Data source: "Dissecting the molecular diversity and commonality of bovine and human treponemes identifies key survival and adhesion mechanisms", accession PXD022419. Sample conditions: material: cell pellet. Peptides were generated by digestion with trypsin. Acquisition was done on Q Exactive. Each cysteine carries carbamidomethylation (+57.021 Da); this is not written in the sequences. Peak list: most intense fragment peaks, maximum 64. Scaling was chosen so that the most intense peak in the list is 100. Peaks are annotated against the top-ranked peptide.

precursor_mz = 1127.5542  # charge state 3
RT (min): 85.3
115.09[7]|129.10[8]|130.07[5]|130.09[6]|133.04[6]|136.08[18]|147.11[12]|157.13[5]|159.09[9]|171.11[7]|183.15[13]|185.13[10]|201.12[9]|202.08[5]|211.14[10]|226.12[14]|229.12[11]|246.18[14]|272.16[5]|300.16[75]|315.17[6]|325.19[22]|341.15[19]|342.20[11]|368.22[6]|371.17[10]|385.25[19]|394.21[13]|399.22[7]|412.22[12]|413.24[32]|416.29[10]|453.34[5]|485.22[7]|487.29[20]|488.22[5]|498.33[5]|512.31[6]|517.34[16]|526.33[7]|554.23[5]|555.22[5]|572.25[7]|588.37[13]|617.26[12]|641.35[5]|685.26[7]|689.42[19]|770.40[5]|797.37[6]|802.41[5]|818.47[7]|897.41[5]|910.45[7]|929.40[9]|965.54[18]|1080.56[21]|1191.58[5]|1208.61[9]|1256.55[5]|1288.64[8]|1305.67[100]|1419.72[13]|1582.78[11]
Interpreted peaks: y1-H2O = 129.10, y1-NH3 = 130.09, immonium C(cam) = 133.04, immonium Y = 136.08, y1 = 147.11, a2 = 157.13, immonium W = 159.09, internal GI = 171.11, internal PL-CO = 183.15, b2 = 185.13, internal SL = 201.12, internal NS = 202.08, internal PL = 211.14, internal PQ = 226.12, internal DL = 229.12, y2 = 246.18, a3 = 272.16, b3 = 300.16, internal LNS = 315.17, internal PLN = 325.19, internal PQD = 341.15, internal DLI = 342.20, internal CPL = 371.17, a4 = 385.25, internal PLNS = 412.22, b4 = 413.24, y4 = 416.29, internal CPLN = 485.22, a5 = 498.33, y5 = 517.34, b5 = 526.33, y6 = 588.37, internal PQDFE = 617.26, b6 = 641.35, y7 = 689.42, b7 = 770.40, y8 = 818.47, b9-H2O = 910.45, y9 = 965.54, y10 = 1080.56, y11-NH3 = 1191.58, y11 = 1208.61, y12-NH3 = 1288.64, y12 = 1305.67, y13 = 1419.72, y14 = 1582.78
Proposed sequence: IADLIDEGTWCPLNSLYNPQDFETATGIVK
Reliability: 0.99
Competing matches: none found
Modified residues: only the fixed ones
Calculated mass: 3379.6282 Da
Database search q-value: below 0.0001
Protein match: Glutaconyl-CoA decarboxylase subunit alpha (HMPREF9195_01433, A0AA87TER5)
Position in protein: 67-96
Observed mass: 3379.641 Da
Stretches of unproven order: I1-A2, G8-L16, G27-I28